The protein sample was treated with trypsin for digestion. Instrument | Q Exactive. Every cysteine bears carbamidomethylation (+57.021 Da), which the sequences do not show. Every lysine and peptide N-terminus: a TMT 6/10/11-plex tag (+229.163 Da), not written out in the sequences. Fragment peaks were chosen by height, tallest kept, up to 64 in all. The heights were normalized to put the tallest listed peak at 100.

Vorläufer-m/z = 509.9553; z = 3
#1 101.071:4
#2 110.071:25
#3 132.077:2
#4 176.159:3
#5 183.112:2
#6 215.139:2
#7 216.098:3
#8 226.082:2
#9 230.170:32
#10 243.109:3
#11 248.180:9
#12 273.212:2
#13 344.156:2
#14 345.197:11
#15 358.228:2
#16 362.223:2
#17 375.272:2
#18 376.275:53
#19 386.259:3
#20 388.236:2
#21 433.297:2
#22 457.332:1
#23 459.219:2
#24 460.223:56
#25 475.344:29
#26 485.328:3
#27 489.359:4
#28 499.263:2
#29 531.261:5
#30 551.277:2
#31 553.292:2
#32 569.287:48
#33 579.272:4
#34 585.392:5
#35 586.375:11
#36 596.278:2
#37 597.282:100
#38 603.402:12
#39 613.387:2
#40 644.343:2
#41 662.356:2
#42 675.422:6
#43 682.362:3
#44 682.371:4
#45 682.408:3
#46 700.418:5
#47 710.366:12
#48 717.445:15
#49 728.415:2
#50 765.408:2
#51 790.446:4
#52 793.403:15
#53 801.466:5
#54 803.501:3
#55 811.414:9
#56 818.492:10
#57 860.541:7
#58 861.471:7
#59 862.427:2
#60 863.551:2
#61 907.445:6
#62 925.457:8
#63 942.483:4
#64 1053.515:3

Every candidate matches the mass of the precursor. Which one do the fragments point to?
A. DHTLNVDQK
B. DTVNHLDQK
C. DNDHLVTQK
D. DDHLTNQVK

Option D.

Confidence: near certain
Explained peaks: imm(Q) = 101.071; imm(H) = 110.071; internal LT = 215.139; internal TN = 216.098; intact tag = 230.170; internal NQ = 243.109; internal TNQ = 344.156; b1 = 345.197; y1 = 376.275; y2-H2O = 457.332; b2 = 460.223; y2 = 475.344; a3 = 569.287; b3-H2O = 579.272; y3-H2O = 585.392; y3-NH3 = 586.375; b3 = 597.282; y3 = 603.402; a4 = 682.371; y4-NH3 = 700.418; b4 = 710.366; y4 = 717.445; b5-H2O = 793.403; y5-NH3 = 801.466; b5 = 811.414; y5 = 818.492; b6-H2O = 907.445; b6 = 925.457; b7 = 1053.515